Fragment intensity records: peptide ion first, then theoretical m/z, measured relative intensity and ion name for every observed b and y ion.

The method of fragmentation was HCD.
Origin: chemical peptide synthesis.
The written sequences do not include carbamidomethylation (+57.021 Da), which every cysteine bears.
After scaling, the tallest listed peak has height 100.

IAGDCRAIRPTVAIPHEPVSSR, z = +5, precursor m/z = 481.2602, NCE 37
175.119 (9.3) <y_1>
185.128 (5.0) <b_2>
262.151 (3.1) <y_2>
273.156 (11.6) <y_5++>
349.183 (17.3) <y_3>
406.206 (3.7) <y_7++>
448.251 (13.5) <y_4>
454.733 (3.6) <y_8++>
545.304 (100.0) <y_5>
655.854 (26.2) <b_12++>
674.347 (19.9) <y_6>
691.372 (85.3) <b_13++>
747.914 (3.7) <b_14++>
773.428 (1.2) <y_14++>
811.406 (6.8) <y_7>
908.458 (4.0) <y_8>

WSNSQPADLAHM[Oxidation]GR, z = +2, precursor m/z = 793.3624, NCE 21
175.119 (14.7) <y_1>
379.176 (6.7) <y_3>
388.162 (4.2) <b_3>
475.194 (4.5) <b_4>
516.235 (10.5) <y_4>
587.272 (6.6) <y_5>
599.785 (4.4) <y_11++>
603.252 (38.8) <b_5>
656.807 (15.1) <y_12++>
700.323 (18.7) <y_13++>
706.307 (3.2) <b_13++>
771.342 (4.0) <b_7>
815.383 (3.4) <y_7>
886.369 (7.4) <b_8>
983.473 (100.0) <y_9>
999.453 (3.5) <b_9>
1070.490 (3.3) <b_10>
1111.531 (7.0) <y_10>
1198.563 (5.4) <y_11>
1207.549 (4.9) <b_11>

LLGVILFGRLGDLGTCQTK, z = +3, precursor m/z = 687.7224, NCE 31
147.113 (12.6) <y_1>
227.175 (32.1) <b_2>
248.160 (5.8) <y_2>
284.197 (25.7) <b_3>
383.265 (18.9) <b_4>
496.349 (4.8) <b_5>
536.250 (4.3) <y_4>
653.333 (17.0) <y_12++>
694.319 (8.7) <y_6>
726.867 (29.3) <y_13++>
783.409 (49.0) <y_14++>
807.403 (13.9) <y_7>
839.951 (79.2) <y_15++>
889.485 (9.5) <y_16++>
907.503 (1.8) <b_17++>
917.996 (100.0) <y_17++>
974.538 (13.5) <y_18++>
1305.658 (2.6) <y_12>
1452.726 (2.0) <y_13>

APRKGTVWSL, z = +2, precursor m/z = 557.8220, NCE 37
132.102 (50.9) <y_1>
169.097 (7.0) <b_2>
219.134 (78.9) <y_2>
325.198 (12.0) <b_3>
355.719 (11.7) <b_7++>
405.213 (6.8) <y_3>
448.759 (13.1) <b_8++>
492.275 (41.7) <b_9++>
510.315 (9.3) <b_5>
611.362 (39.1) <b_6>
710.431 (100.0) <b_7>
896.510 (35.8) <b_8>

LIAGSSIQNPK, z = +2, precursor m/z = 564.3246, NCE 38
147.113 (23.8) <y_1>
227.175 (68.6) <b_2>
244.166 (36.3) <y_2>
298.213 (4.1) <b_3>
358.208 (45.6) <y_3>
451.241 (7.2) <y_9++>
486.267 (25.9) <y_4>
599.351 (15.2) <y_5>
686.383 (14.7) <y_6>
770.441 (3.0) <b_8>
773.415 (12.5) <y_7>
830.437 (42.7) <y_8>
901.474 (100.0) <y_9>
1014.558 (7.0) <y_10>

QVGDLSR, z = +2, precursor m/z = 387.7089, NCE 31
175.119 (53.8) <y_1>
262.151 (100.0) <y_2>
285.156 (8.6) <b_3>
375.235 (80.6) <y_3>
513.267 (3.2) <b_5>

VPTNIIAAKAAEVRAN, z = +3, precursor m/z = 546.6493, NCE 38
133.061 (10.2) <y_1>
197.128 (11.7) <b_2>
204.098 (1.7) <y_2>
298.176 (2.3) <b_3>
330.177 (4.3) <y_6++>
360.199 (6.3) <y_3>
429.743 (11.7) <y_8++>
459.267 (37.5) <y_4>
465.262 (9.7) <y_9++>
500.780 (17.0) <y_10++>
525.303 (6.9) <b_5>
557.322 (25.7) <y_11++>
588.310 (28.1) <y_5>
613.864 (12.0) <y_12++>
638.387 (3.5) <b_6>
659.347 (62.5) <y_6>
670.886 (17.8) <y_13++>
721.410 (34.6) <y_14++>
730.384 (100.0) <y_7>
769.936 (11.0) <y_15++>
780.461 (1.9) <b_8>
858.479 (29.6) <y_8>
929.516 (31.0) <y_9>
1000.553 (51.0) <y_10>
1113.637 (26.4) <y_11>
1226.722 (3.2) <y_12>
1340.765 (1.7) <y_13>
1441.812 (1.1) <y_14>

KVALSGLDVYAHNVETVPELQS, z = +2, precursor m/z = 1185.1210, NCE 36
228.171 (3.8) <b_2>
234.108 (15.5) <y_2>
299.208 (5.6) <b_3>
347.193 (18.1) <y_3>
412.292 (7.6) <b_4>
476.235 (1.4) <y_4>
499.324 (4.9) <b_5>
556.345 (2.2) <b_6>
573.288 (100.0) <y_5>
627.846 (9.1) <b_12++>
662.331 (5.3) <y_12++>
669.429 (4.9) <b_7>
672.356 (6.1) <y_6>
684.867 (20.5) <b_13++>
734.401 (14.0) <b_14++>
784.456 (10.9) <b_8>
798.923 (15.6) <b_15++>
849.446 (12.3) <b_16++>
883.525 (7.6) <b_9>
898.981 (7.1) <b_17++>
947.507 (1.6) <b_18++>
1012.028 (4.3) <b_19++>
1046.588 (5.1) <b_10>
1117.625 (7.9) <b_11>
1254.684 (8.1) <b_12>
1368.727 (4.5) <b_13>
1467.795 (3.1) <b_14>
1596.838 (1.8) <b_15>

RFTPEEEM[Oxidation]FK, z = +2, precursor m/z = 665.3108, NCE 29
147.113 (59.8) <y_1>
294.181 (71.7) <y_2>
304.177 (10.4) <b_2>
380.685 (3.5) <b_6++>
405.224 (43.4) <b_3>
441.217 (23.8) <y_3>
445.206 (16.7) <b_7++>
518.724 (8.3) <b_8++>
570.259 (20.3) <y_4>
631.320 (51.3) <b_5>
699.302 (12.9) <y_5>
760.362 (70.1) <b_6>
889.405 (100.0) <b_7>
925.397 (17.5) <y_7>
1026.445 (6.7) <y_8>
1036.440 (69.0) <b_8>
1173.513 (8.0) <y_9>
1183.509 (33.4) <b_9>

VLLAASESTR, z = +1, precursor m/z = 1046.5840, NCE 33
175.119 (100.0) <y_1>
213.160 (71.0) <b_2>
276.167 (25.2) <y_2>
326.244 (71.4) <b_3>
363.199 (95.9) <y_3>
397.281 (46.0) <b_4>
468.318 (25.2) <b_5>
492.241 (14.0) <y_4>
555.350 (7.5) <b_6>
579.273 (13.4) <y_5>
650.310 (14.6) <y_6>
684.393 (10.2) <b_7>
721.348 (16.2) <y_7>
771.425 (5.3) <b_8>
834.432 (9.9) <y_8>
947.516 (3.7) <y_9>